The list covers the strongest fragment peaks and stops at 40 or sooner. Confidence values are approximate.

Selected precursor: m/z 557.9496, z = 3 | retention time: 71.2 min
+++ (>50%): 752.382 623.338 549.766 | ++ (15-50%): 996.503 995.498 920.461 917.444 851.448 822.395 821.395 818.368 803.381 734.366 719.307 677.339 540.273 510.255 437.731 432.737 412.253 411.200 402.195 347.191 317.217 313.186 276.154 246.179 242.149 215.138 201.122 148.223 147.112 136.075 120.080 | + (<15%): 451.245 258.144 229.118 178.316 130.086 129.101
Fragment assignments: 147.112 is y1 +K | 276.154 is y2 +E | 347.191 is y3 +A | 510.255 is y4 +Y | 623.338 is y5 +L | 752.382 is y6 +E | 851.448 is y7 +V | 995.498 is y9 +GS | 451.245 is b3 +FRF | 677.339 is b5 +PE | 734.366 is b6 +G | 821.395 is b7 +S | 411.200 is b7^2+ | 920.461 is b8 +V | 129.101 is y1-H2O | 130.086 is y1-NH3 | 258.144 is y2-H2O | 803.381 is b7-H2O | 402.195 is b7-H2O^2+ | 201.122 is int VE-CO | 229.118 is int VE | 120.080 is immonium F | 136.075 is immonium Y | 822.395 is b7 M+1 | 996.503 is y9 M+1
Ranking:
- FRFPEGSVELYAEK, probability 0.99
Modifications: none
Elemental formula: C78H114N18O23
Precursor error: -2.1 ppm
Intensity explained: 66%
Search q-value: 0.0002
Residues whose order the peaks leave open: F1-F3, P4-E5

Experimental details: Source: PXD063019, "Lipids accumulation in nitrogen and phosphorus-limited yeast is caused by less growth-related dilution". Organisms in this study: Yarrowia lipolytica and Rhodotorula toruloides. Conditions of this sample: strain: IFO0880; material: cells; method: label-free data-dependent acquisition, Orbitrap Fusion Lumos. Protease for the digest: trypsin. Dissociation method: HCD.